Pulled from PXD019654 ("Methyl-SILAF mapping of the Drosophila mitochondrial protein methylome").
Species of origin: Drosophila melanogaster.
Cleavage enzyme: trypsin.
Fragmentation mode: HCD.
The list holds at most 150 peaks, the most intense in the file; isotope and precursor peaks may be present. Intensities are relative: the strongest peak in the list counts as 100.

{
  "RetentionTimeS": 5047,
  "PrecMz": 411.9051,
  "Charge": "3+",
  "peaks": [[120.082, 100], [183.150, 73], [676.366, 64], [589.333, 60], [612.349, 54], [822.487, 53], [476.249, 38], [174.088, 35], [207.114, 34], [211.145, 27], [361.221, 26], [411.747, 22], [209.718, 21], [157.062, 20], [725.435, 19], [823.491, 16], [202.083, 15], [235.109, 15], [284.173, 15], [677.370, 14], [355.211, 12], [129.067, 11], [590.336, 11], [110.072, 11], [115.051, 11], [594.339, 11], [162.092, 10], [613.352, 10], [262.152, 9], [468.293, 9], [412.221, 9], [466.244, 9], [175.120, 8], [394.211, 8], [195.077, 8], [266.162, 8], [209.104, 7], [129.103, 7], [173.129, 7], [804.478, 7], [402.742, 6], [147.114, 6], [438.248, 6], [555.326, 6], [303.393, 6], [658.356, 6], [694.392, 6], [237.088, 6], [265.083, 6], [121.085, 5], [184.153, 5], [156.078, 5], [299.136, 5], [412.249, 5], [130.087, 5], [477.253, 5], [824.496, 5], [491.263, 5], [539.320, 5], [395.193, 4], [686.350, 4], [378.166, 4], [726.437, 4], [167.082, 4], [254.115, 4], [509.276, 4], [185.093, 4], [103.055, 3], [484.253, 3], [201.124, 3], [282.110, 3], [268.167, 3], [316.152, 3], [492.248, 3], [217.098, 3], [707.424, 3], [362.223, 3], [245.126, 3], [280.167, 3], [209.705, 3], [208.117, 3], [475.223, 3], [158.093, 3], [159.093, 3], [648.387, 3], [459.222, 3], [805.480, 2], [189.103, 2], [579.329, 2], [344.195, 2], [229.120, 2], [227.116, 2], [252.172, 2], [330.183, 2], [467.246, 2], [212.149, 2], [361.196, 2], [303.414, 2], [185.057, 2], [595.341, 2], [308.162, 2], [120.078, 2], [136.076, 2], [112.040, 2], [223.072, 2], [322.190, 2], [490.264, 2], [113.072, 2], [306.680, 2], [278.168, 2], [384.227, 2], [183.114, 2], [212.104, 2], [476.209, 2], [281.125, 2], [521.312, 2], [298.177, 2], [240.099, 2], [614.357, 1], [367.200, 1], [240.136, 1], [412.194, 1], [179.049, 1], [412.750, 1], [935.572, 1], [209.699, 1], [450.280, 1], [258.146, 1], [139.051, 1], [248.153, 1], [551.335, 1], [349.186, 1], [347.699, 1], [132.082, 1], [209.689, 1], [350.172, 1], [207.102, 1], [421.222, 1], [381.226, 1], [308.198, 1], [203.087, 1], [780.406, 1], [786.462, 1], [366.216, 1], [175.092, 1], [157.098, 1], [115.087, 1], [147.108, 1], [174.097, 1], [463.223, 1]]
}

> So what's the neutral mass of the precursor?
Neutral mass: 1232.693 Da; formula: (m/z − 1.00728) × 3.

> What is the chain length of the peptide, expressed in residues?
It has 12 residues.

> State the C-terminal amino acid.
K (lysine).

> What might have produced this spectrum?
NSPIPLGSLAHK
Certainty: almost certain, 99%

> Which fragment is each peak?
H immonium: 110.072
y1-H2O: 129.103
y1-NH3: 130.087
y1: 147.114
a2: 174.088
a2+i: 175.092
b2-NH3: 185.057
b2: 202.083
b2+i: 203.087
int. LGS-H2O: 240.136
int. LGS: 258.146
y2-H2O: 266.162
int. PLG: 268.167
y5^2: 278.168
int. SPI-H2O: 280.167
b3-H2O: 281.125
b3-NH3: 282.110
y2: 284.173
int. SPI: 298.177
b3: 299.136
y6^2: 306.680
int. PIP: 308.198
int. LAH: 322.190
y3: 355.211
b4-H2O: 394.211
b4-NH3: 395.193
y8-H2O^2: 402.742
y4: 468.293
b5-H2O: 491.263
b5-NH3: 492.248
b5: 509.276
int. PLGSLA: 539.320
y5: 555.326
y6-H2O: 594.339
y6-H2O+i: 595.341
y6: 612.349
y6+i: 613.352
y6+2i: 614.357
y7-H2O: 707.424
y7: 725.435
y7+i: 726.437
y8-H2O: 804.478
y8-H2O+i: 805.480
y8: 822.487
y8+i: 823.491
y8+2i: 824.496
y9: 935.572